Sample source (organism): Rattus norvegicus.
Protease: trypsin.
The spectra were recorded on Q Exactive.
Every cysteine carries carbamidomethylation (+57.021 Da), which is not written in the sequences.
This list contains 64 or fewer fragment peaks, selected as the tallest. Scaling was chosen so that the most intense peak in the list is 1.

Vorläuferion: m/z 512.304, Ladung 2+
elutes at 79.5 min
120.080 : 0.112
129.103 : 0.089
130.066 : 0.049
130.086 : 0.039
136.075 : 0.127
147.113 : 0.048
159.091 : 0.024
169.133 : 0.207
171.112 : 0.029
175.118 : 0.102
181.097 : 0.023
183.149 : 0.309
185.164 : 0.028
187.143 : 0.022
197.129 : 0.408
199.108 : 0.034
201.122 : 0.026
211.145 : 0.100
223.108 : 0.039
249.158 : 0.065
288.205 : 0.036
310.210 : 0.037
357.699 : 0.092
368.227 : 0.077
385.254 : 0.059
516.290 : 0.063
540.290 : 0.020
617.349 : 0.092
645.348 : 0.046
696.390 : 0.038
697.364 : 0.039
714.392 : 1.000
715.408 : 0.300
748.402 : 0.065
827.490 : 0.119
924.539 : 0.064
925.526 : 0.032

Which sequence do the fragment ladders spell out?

Precursor at m/z 512.304 and 2+, hence neutral mass 1022.593 Da.

y ladder, starting at 19.018 for water plus a proton, read from the C-terminus:
y1 175.118: +156.100 = R
y2 288.205: +113.087 = L/I
y3 385.254: +97.049 = P
y4 516.290: +131.036 = M
y5 617.349: +101.059 = T
y6 714.392: +97.043 = P
y7 827.490: +113.098 = L/I
y8 924.539: +97.049 = P
Taking the last y ion from MH+ leaves 99.06 = V

Here is the b series, read from the N-terminus and starting from a proton (1.007):
b2 197.129: +196.122 = a gap (could be P + V, in either order)
b3 310.210: +113.081 = L/I

The sequence assigned to this spectrum is VPIPTMPIR, and its computed mass is 1022.595 Da. Caveat: nothing in these steps tells L from I.

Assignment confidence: very high
Interpreted peaks: y6 (714.392) | b2 (197.129) | int PI-CO (183.149) | a2 (169.133) | y7 (827.490) | y1 (175.118) | int PI (211.145) | y6 2+ (357.699) | y5 (617.349) | y3-NH3 (368.227) | y8 (924.539) | y4 (516.290) | y3 (385.254) | y6-NH3 (697.364) | y6-H2O (696.390) | b3 (310.210) | y2 (288.205) | int PT (199.108) | int PT-CO (171.112) | int PT-H2O (181.097)